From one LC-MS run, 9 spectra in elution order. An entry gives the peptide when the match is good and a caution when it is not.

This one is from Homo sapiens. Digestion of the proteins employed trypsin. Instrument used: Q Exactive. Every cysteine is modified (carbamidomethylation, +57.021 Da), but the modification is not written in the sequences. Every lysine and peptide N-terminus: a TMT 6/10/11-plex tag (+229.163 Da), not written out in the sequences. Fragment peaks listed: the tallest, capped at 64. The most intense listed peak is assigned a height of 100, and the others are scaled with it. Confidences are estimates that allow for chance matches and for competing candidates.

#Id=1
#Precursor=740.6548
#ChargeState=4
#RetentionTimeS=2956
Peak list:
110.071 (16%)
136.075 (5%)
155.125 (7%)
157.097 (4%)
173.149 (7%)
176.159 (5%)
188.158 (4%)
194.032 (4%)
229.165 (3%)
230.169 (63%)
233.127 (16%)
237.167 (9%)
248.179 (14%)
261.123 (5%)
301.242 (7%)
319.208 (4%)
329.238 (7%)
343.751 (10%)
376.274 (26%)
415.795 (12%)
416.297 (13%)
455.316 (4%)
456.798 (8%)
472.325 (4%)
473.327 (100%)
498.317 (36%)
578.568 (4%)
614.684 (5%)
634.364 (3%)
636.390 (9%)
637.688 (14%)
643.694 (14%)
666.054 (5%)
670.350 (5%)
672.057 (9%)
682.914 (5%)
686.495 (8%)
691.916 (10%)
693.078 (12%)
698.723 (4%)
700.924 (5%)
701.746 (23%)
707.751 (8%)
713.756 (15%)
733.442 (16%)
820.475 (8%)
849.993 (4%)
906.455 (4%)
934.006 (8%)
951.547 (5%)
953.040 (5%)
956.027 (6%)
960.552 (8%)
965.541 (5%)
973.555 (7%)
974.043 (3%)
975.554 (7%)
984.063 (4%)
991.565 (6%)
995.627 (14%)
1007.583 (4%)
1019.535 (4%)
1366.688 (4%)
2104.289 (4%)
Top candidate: VKPET(ph)PPRQSHSGSISPYPK - probable
Mass error: -1.2 ppm
Taxon: Homo sapiens
Peak labels:
| m/z | ion |
|---|---|
| 110.071 | Imm-H |
| 136.075 | Imm-Y |
| 230.169 | cleaved tag |
| 233.127 | internal PY-CO |
| 237.167 | y2++ |
| 261.123 | internal PY |
| 301.242 | a1 |
| 329.238 | b1 |
| 343.751 | b2++ |
| 376.274 | y1 |
| 455.316 | y2-H2O |
| 456.798 | b4++ |
| 473.327 | y2 |
| 498.317 | b5-H3PO4++ |
| 636.390 | y3 |
| 686.495 | b2 |
| 733.442 | y4 |
| 820.475 | y5 |
| 934.006 | y15++ |
| 995.627 | b5-H3PO4 |

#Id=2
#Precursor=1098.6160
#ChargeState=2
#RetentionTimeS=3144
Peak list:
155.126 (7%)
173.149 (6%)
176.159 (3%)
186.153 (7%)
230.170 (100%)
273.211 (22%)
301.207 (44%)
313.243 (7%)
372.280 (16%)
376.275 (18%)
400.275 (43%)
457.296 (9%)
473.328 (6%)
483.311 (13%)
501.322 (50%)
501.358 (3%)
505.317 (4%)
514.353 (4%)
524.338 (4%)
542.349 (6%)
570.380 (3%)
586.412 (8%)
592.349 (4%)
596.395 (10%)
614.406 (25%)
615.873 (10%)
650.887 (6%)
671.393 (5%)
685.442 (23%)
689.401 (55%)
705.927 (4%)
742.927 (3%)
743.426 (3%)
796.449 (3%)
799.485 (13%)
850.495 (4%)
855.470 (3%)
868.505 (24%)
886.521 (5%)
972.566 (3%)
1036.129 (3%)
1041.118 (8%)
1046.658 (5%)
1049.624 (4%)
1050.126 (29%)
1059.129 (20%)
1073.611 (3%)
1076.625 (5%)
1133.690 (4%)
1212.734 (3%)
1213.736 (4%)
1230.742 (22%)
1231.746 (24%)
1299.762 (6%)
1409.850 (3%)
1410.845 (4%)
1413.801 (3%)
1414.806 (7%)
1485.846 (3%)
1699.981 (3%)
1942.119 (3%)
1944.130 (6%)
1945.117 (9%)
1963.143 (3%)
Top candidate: AVTIANS(ph)PSKPSEK - secure
Mass error: +0.1 ppm
Taxon: Homo sapiens
Peak labels:
| m/z | ion |
|---|---|
| 230.170 | cleaved tag |
| 273.211 | a1 |
| 301.207 | b1 |
| 372.280 | a2 |
| 376.275 | y1 |
| 400.275 | b2 |
| 473.328 | a3 |
| 483.311 | b3-H2O |
| 501.322 | b3 |
| 505.317 | y2 |
| 524.338 | internal PSK-H2O |
| 542.349 | internal PSK |
| 586.412 | a4 |
| 592.349 | y3 |
| 596.395 | b4-H2O |
| 614.406 | b4 |
| 615.873 | y7++ |
| 671.393 | y4-H2O |
| 685.442 | b5 |
| 689.401 | y4 |
| 742.927 | y10-H3PO4++ |
| 743.426 | y10-H3PO4++ iso1 |
| 799.485 | b6 |
| 855.470 | internal PSKPSE |
| 868.505 | b7-H3PO4 |
| 1046.658 | y5 |
| 1049.624 | p-H3PO4++ |
| 1133.690 | y6 |
| 1212.734 | y7-H2O |
| 1213.736 | y7-H2O iso1 |
| 1230.742 | y7 |
| 1231.746 | y7 iso1 |
| 1299.762 | y8-H3PO4 |
| 1409.850 | b10-H3PO4 |
| 1410.845 | b10-H3PO4 iso1 |
| 1413.801 | y9-H3PO4 |

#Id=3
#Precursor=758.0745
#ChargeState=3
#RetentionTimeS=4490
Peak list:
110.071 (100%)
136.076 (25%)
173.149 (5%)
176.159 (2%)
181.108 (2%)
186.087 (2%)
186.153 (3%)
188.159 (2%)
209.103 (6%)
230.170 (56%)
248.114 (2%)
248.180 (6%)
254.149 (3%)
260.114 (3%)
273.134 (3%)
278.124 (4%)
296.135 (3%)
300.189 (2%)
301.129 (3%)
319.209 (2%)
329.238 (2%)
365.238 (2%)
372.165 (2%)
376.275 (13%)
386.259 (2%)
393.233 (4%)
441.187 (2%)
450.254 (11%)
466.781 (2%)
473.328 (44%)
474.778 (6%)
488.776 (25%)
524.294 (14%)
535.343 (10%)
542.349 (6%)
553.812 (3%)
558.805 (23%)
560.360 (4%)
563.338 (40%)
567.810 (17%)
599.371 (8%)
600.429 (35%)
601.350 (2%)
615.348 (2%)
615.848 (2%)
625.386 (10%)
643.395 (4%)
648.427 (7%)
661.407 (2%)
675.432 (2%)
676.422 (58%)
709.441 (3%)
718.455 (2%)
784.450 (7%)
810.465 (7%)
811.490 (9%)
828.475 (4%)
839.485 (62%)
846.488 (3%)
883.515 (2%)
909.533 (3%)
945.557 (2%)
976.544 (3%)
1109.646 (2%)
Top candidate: YGLIYHAS(ph)LVGQTSPK - secure
Mass error: -2.4 ppm
Taxon: Homo sapiens
Peak labels:
| m/z | ion |
|---|---|
| 110.071 | Imm-H |
| 136.076 | Imm-Y |
| 181.108 | internal HA-CO |
| 186.087 | internal GQ |
| 209.103 | internal HA |
| 230.170 | cleaved tag |
| 273.134 | internal YH-CO |
| 301.129 | internal YH |
| 365.238 | a1 |
| 372.165 | internal YHA |
| 376.275 | y1 |
| 393.233 | b1 |
| 450.254 | b2 |
| 473.328 | y2 |
| 488.776 | b6++ |
| 524.294 | b7++ |
| 535.343 | a3 |
| 542.349 | y3-H2O |
| 558.805 | b8-H3PO4++ |
| 560.360 | y3 |
| 563.338 | b3 |
| 615.348 | b9-H3PO4++ |
| 615.848 | b9-H3PO4++ iso1 |
| 643.395 | y4-H2O |
| 648.427 | a4 |
| 661.407 | y4 |
| 676.422 | b4 |
| 811.490 | a5 |
| 828.475 | y6-H2O |
| 839.485 | b5 |
| 846.488 | y6 |
| 945.557 | y7 |
| 976.544 | b6 |

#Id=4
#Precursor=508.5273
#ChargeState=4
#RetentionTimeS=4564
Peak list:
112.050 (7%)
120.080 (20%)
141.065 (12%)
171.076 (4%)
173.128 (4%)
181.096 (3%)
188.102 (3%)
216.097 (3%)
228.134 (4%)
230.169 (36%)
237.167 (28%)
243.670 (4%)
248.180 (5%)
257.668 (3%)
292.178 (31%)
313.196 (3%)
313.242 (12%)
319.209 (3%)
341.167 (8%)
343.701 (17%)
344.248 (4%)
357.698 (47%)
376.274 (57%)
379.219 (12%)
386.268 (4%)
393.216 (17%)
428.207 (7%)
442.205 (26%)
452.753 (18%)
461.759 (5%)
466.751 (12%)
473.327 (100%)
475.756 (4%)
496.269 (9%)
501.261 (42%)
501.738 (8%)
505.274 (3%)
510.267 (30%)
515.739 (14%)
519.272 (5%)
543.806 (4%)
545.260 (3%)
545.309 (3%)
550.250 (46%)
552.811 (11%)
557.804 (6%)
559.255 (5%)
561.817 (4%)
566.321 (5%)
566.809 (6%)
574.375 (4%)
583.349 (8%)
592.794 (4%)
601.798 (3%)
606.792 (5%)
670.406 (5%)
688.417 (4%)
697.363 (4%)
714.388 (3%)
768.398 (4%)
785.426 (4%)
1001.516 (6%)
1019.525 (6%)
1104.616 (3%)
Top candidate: RQS(ph)MAFSILNTPK - secure
Mass error: +0.5 ppm
Taxon: Homo sapiens
Peak labels:
| m/z | ion |
|---|---|
| 120.080 | Imm-F |
| 188.102 | internal NT-CO |
| 216.097 | internal NT |
| 228.134 | internal LN |
| 230.169 | cleaved tag |
| 237.167 | y2++ |
| 257.668 | b2++ |
| 292.178 | b3-H3PO4++ |
| 341.167 | b3++ |
| 357.698 | b4-H3PO4++ |
| 376.274 | y1 |
| 386.268 | b1 |
| 393.216 | b5-H3PO4++ |
| 442.205 | b5++ |
| 466.751 | b6-H3PO4++ |
| 473.327 | y2 |
| 510.267 | b7-H3PO4++ |
| 515.739 | b6++ |
| 550.250 | b7-H2O++ |
| 559.255 | b7++ |
| 566.809 | b8-H3PO4++ |
| 574.375 | y3 |
| 583.349 | b3-H3PO4 |
| 606.792 | b8-H2O++ |
| 670.406 | y4-H2O |
| 688.417 | y4 |
| 714.388 | b4-H3PO4 |
| 785.426 | b5-H3PO4 |
| 1019.525 | b7-H3PO4 |

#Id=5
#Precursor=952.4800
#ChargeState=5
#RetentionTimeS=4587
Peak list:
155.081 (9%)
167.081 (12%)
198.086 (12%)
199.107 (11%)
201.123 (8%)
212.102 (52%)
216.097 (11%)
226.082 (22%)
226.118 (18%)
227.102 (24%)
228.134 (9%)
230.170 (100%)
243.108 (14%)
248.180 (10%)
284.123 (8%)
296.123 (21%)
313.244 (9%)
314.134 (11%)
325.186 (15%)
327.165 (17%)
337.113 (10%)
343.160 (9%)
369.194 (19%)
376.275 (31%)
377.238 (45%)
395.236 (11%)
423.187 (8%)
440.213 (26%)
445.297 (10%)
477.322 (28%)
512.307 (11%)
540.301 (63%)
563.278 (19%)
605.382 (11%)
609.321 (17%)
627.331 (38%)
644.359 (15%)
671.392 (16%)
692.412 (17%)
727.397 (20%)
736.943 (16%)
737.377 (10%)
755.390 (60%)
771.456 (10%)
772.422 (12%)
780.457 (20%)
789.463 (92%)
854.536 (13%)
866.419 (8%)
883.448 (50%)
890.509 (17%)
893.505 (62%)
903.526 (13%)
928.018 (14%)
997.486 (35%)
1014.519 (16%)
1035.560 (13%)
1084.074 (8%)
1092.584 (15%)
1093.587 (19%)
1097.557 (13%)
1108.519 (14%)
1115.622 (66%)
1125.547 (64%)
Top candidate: FYSQQNQPNLDTQSGPESLLNSQS(ph)PESKPQTPSQTK - probable
Mass error: +4.3 ppm
Taxon: Homo sapiens
Peak labels:
| m/z | ion |
|---|---|
| 155.081 | internal GP |
| 198.086 | internal SQ-H2O |
| 199.107 | internal TP |
| 201.123 | internal SL |
| 212.102 | internal PN |
| 216.097 | internal SQ |
| 226.118 | internal QP |
| 227.102 | internal PE |
| 228.134 | internal NL |
| 230.170 | cleaved tag |
| 243.108 | internal QN |
| 284.123 | internal GPE |
| 296.123 | internal PES-H2O |
| 314.134 | internal PES |
| 325.186 | internal PNL |
| 327.165 | internal PQT |
| 343.160 | internal NLD |
| 376.275 | y1 |
| 377.238 | b1 |
| 395.236 | y5++ |
| 440.213 | internal PNLD |
| 445.297 | internal SK |
| 477.322 | y2 |
| 512.307 | a2 |
| 540.301 | b2 |
| 605.382 | y3 |
| 609.321 | b3-H2O |
| 627.331 | b3 |
| 671.392 | internal PESK |
| 692.412 | y4 |
| 727.397 | a4 |
| 736.943 | y9++ |
| 737.377 | b4-H2O |
| 755.390 | b4 |
| 771.456 | y5-H2O |
| 780.457 | y10++ |
| 789.463 | y5 |
| 866.419 | b5-NH3 |
| 883.448 | b5 |
| 890.509 | y6 |
| 893.505 | y12++ |
| 928.018 | y13-H3PO4++ |
| 997.486 | b6 |
| 1035.560 | y15-H3PO4++ |
| 1092.584 | y16-H3PO4++ |
| 1097.557 | a7 |
| 1108.519 | b7-NH3 |
| 1115.622 | y8 |
| 1125.547 | b7 |

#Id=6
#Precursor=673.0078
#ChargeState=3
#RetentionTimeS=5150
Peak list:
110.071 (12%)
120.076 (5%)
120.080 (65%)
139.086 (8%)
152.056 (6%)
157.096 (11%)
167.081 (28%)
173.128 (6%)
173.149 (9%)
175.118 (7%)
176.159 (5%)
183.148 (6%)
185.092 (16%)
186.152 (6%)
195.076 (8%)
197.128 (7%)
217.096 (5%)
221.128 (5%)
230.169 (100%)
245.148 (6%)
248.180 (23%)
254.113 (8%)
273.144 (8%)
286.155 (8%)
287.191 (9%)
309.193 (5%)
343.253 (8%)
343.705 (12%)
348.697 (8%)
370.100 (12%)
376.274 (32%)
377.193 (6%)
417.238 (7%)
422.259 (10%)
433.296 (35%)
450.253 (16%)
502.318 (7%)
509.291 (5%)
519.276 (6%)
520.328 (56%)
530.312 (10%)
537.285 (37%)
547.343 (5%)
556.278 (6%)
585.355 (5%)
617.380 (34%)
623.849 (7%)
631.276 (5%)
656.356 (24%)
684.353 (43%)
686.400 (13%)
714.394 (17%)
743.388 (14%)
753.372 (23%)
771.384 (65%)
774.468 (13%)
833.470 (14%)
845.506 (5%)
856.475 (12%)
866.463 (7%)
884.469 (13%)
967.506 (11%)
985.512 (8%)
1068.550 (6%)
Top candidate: GYSFSLTTFS(ph)PSGK - secure
Mass error: +0.2 ppm
Taxon: Homo sapiens
Peak labels:
| m/z | ion |
|---|---|
| 120.080 | Imm-F |
| 157.096 | internal PS-CO |
| 167.081 | internal PS-H2O |
| 185.092 | internal PS |
| 230.169 | cleaved tag |
| 287.191 | b1 |
| 309.193 | y4++ |
| 343.705 | y5-H3PO4++ |
| 376.274 | y1 |
| 417.238 | y6-H3PO4++ |
| 422.259 | a2 |
| 433.296 | y2 |
| 450.253 | b2 |
| 502.318 | y3-H2O |
| 509.291 | a3 |
| 519.276 | b3-H2O |
| 520.328 | y3 |
| 537.285 | b3 |
| 617.380 | y4 |
| 656.356 | a4 |
| 684.353 | b4 |
| 686.400 | y5-H3PO4 |
| 743.388 | a5 |
| 753.372 | b5-H2O |
| 771.384 | b5 |
| 833.470 | y6-H3PO4 |
| 856.475 | a6 |
| 866.463 | b6-H2O |
| 884.469 | b6 |
| 967.506 | b7-H2O |
| 985.512 | b7 |
| 1068.550 | b8-H2O |

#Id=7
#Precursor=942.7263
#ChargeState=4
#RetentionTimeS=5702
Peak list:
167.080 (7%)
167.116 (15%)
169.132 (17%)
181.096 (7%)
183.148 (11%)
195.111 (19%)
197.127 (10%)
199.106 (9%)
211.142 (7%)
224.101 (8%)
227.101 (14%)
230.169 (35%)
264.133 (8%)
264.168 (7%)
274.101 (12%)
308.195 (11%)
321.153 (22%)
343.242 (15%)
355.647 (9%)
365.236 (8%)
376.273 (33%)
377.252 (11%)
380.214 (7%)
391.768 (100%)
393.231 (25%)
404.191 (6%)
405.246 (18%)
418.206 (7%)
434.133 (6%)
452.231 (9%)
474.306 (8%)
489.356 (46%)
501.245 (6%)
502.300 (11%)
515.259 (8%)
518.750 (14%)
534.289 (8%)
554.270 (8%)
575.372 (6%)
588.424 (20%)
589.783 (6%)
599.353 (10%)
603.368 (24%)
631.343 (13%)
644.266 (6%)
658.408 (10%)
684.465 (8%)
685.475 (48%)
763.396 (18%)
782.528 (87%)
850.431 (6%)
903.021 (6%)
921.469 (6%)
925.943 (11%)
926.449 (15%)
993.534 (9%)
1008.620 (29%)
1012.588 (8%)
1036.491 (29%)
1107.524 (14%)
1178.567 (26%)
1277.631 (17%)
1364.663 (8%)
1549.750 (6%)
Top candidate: YPLCSADAAVSTT(ph)PPGS(ph)PPPPPPLPEPPVLK - favoured or YPLCSADAAVST(ph)TPPGS(ph)PPPPPPLPEPPVLK - outside chance
Taxon: Homo sapiens
Peak labels (first sequence):
| m/z | ion |
|---|---|
| 167.116 | internal PP-CO |
| 169.132 | internal PV-CO |
| 183.148 | internal PL-CO |
| 195.111 | internal PP |
| 197.127 | internal PV |
| 199.106 | internal PE-CO |
| 211.142 | internal PL |
| 227.101 | internal PE |
| 230.169 | cleaved tag |
| 274.101 | internal SAD |
| 308.195 | internal PPL |
| 343.242 | y4++ |
| 365.236 | a1 |
| 376.273 | y1 |
| 391.768 | y5++ |
| 393.231 | b1 |
| 405.246 | internal PPPL |
| 434.133 | internal CSAD |
| 489.356 | y2 |
| 502.300 | internal PPPPL |
| 534.289 | internal PPLPE |
| 575.372 | a3 |
| 588.424 | y3 |
| 599.353 | internal PPPPPL |
| 603.368 | b3 |
| 631.343 | internal PPPLPE |
| 644.266 | internal PLCSAD |
| 658.408 | y10++ |
| 685.475 | y4 |
| 763.396 | b4 |
| 782.528 | y5 |
| 850.431 | b5 |
| 921.469 | b6 |
| 1008.620 | y7 |
| 1012.588 | y18-H3PO4++ |
| 1036.491 | b7 |
| 1107.524 | b8 |
| 1178.567 | b9 |
| 1277.631 | b10 |
| 1364.663 | b11 |

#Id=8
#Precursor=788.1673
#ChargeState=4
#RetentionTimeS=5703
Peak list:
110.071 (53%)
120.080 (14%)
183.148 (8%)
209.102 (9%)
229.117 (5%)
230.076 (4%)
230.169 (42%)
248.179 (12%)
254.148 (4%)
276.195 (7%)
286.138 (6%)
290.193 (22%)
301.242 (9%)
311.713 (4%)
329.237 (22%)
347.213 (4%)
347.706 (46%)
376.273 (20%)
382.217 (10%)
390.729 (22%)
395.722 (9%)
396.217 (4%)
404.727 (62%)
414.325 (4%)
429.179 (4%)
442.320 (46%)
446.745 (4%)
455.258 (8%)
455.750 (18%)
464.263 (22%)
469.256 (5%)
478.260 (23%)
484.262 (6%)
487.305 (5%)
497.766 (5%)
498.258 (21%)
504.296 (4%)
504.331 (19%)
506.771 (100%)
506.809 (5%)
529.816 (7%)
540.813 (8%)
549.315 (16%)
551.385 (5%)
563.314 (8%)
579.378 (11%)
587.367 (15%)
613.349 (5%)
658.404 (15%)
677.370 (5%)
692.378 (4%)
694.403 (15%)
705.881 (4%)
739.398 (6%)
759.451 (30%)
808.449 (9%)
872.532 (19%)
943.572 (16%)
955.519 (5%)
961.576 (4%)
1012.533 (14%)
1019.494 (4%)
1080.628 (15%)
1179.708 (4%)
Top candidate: VIHDNFGIVEGLM(ox)TTVHAITAT(ph)QK - secure
Mass error: +0.1 ppm
Taxon: Homo sapiens
Peak labels:
| m/z | ion |
|---|---|
| 110.071 | Imm-H |
| 120.080 | Imm-F |
| 209.102 | internal HA |
| 229.117 | internal VE |
| 230.076 | internal DN |
| 230.169 | cleaved tag |
| 286.138 | internal VEG |
| 290.193 | b3++ |
| 301.242 | a1 |
| 329.237 | b1 |
| 347.706 | b4++ |
| 376.273 | y1 |
| 395.722 | b5-H2O++ |
| 396.217 | b5-NH3++ |
| 404.727 | b5++ |
| 414.325 | a2 |
| 442.320 | b2 |
| 469.256 | b6-H2O++ |
| 478.260 | b6++ |
| 487.305 | y2-NH3 |
| 497.766 | b7-H2O++ |
| 498.258 | b7-NH3++ |
| 504.331 | y2 |
| 506.771 | b7++ |
| 540.813 | y8-H3PO4++ |
| 551.385 | a3 |
| 563.314 | b8++ |
| 579.378 | b3 |
| 587.367 | y3-H3PO4 |
| 658.404 | y4-H3PO4 |
| 677.370 | b10++ |
| 694.403 | b4 |
| 705.881 | b11++ |
| 759.451 | y5-H3PO4 |
| 808.449 | b5 |
| 872.532 | y6-H3PO4 |
| 943.572 | y7-H3PO4 |
| 955.519 | b6 |
| 1012.533 | b7 |
| 1080.628 | y8-H3PO4 |
| 1179.708 | y9-H3PO4 |

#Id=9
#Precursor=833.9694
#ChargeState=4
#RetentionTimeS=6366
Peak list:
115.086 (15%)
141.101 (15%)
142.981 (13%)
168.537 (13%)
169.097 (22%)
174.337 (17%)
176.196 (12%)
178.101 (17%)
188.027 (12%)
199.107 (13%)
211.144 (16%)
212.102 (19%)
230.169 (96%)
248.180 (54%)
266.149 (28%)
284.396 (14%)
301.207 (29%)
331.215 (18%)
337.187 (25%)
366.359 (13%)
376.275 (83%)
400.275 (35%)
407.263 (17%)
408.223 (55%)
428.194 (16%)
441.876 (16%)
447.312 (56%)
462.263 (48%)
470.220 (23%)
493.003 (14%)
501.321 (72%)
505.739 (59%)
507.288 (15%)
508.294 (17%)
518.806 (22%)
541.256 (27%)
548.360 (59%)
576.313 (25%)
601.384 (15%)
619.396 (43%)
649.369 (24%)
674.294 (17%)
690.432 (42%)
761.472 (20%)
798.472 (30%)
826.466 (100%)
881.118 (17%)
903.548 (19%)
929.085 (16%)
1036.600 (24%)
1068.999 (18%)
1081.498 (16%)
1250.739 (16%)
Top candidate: AVTPPMPLLTPAT(ph)PGGLPPAAAVAAAAATAK - favoured or AVTPPMPLLT(ph)PATPGGLPPAAAVAAAAATAK - outside chance
Taxon: Homo sapiens
Peak labels (first sequence):
| m/z | ion |
|---|---|
| 212.102 | internal PGG |
| 230.169 | cleaved tag |
| 266.149 | internal PPA |
| 301.207 | b1 |
| 337.187 | internal PPAA |
| 376.275 | y1 |
| 400.275 | b2 |
| 408.223 | internal PPAAA |
| 447.312 | y2 |
| 501.321 | b3 |
| 507.288 | internal PPAAAV |
| 548.360 | y3 |
| 601.384 | y4-H2O |
| 619.396 | y4 |
| 649.369 | internal PPMPLL |
| 690.432 | y5 |
| 761.472 | y6 |
| 798.472 | a6 |
| 826.466 | b6 |
| 903.548 | y8 |
| 1036.600 | b8 |
| 1250.739 | b10 |